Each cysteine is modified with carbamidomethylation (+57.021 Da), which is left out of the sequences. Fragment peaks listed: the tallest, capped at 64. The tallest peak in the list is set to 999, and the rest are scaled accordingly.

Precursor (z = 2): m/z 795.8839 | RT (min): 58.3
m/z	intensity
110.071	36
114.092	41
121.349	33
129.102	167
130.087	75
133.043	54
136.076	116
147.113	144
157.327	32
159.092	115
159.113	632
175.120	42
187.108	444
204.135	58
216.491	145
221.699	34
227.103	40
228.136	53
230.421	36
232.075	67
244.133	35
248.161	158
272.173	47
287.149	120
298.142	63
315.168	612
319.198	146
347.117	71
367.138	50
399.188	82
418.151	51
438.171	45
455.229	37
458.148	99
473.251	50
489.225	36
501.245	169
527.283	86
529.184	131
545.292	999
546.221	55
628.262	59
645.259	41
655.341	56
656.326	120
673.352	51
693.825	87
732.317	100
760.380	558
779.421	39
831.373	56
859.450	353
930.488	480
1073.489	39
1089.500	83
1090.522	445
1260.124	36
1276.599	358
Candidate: SVQWCAVSQPEATK
Chance of being right: 99%
Other possibilities: none found
Mods: only the fixed ones | Elemental formula: C68H107N19O23S | Monoisotopic mass: 1589.7508 Da | Error: +1.5 ppm | Matched intensity: 82% | Backbone bonds with an ion: 11 of 13 | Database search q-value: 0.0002 | Protein match: Lactotransferrin (LTF, P02788) | Species: Homo sapiens | Neutral mass: 1589.753 Da | Order not fixed by the main ion series: S1-V2, P10-E11
Labelled peaks: y1-H2O = 129.102, y1-NH3 = 130.087, Imm-C(cam) = 133.043, y1 = 147.113, Imm-W = 159.092, a2 = 159.113, b2 = 187.108, internal PE = 227.103, internal VQ = 228.136, internal CA = 232.075, y2 = 248.161, b3-NH3 = 298.142, b3 = 315.168, y3 = 319.198, internal WC = 347.117, internal PEAT = 399.188, internal WCA = 418.151, a4 = 473.251, b4 = 501.245, y5-H2O = 527.283, y5 = 545.292, y6-H2O = 655.341, y6-NH3 = 656.326, y6 = 673.352, y12-H2O^2 = 693.825, b6 = 732.317, y7 = 760.380, b7 = 831.373, y8 = 859.450, y9 = 930.488, y10-NH3 = 1073.489, y10 = 1090.522, y11 = 1276.599

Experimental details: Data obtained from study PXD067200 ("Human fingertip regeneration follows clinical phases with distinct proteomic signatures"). This one is from Homo sapiens. Human fingertip amputations were treated with a silicone finger cap with a reservoir from which wound fluid was collected at regular intervals during regeneration. Wound fluid proteomes were profiled by gel-based LC-MS/MS to characterize four clinically defined regeneration phases (coagulation, hypergranulation, proliferation, epithelialization). Each wound fluid sample was separated on a gel and cut into several regions that were measured separately. Sample conditions: material: wound fluid; clinical group: fingertip amputation wound; treatment: silicone finger cap. The sample was digested using trypsin. The instrument was Q Exactive HF.